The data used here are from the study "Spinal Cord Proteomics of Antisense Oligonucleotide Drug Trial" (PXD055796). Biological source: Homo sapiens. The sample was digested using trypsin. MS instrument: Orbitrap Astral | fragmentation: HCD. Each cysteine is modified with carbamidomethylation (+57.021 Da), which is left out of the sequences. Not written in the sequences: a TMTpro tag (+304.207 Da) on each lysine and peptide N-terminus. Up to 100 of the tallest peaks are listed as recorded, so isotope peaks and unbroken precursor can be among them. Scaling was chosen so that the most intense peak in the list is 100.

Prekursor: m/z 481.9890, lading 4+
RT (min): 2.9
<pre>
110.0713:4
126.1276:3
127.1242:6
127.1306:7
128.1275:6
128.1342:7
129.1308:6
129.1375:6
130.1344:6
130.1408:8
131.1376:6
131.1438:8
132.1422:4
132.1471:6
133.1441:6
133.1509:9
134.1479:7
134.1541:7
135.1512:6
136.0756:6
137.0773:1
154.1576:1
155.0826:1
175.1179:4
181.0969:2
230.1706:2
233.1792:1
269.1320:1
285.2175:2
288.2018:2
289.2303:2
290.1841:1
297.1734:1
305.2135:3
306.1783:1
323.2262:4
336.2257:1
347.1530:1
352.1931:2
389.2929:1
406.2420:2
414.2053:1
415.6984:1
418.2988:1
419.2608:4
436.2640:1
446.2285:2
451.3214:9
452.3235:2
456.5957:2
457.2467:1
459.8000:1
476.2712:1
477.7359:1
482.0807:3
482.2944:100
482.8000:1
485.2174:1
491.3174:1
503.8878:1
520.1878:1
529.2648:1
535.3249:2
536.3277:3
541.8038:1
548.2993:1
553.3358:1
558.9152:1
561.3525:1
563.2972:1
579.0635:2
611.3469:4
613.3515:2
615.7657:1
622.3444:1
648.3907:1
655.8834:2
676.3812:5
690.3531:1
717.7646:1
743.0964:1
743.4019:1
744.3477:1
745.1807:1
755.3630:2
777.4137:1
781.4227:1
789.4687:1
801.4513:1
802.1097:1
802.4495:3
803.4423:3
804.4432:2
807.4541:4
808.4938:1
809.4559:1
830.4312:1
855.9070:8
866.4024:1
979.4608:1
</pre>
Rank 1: NEGQDATMYCK (very likely, 90%)
Chemical formula: C68[13C]14H131N17[15N]4O27S2; Calculated mass: 1923.9316 Da; Bonds covered: 4 of 10; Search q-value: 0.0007; Neutral mass: 1923.927 Da
Labelled peaks:
* 451.3214 = y1
* 611.3469 = y2
* 306.1783 = y2²⁺
* 419.2608 = b1
* 548.2993 = b2
* 477.7359 = prec-NH3⁴⁺
* 136.0756 = Y immonium
* 305.2135 = cleaved tag
* 126.1276 = reporter ion
* 127.1242 = reporter ion
* 127.1306 = reporter ion
* 128.1275 = reporter ion
* 128.1342 = reporter ion
* 129.1308 = reporter ion
* 129.1375 = reporter ion
* 130.1344 = reporter ion
* 130.1408 = reporter ion
* 131.1376 = reporter ion
* 131.1438 = reporter ion
* 132.1422 = reporter ion
* 132.1471 = reporter ion
* 133.1441 = reporter ion
* 133.1509 = reporter ion
* 134.1479 = reporter ion
* 134.1541 = reporter ion
* 135.1512 = reporter ion
* 137.0773 = Y immonium isotope
* 452.3235 = y1 isotope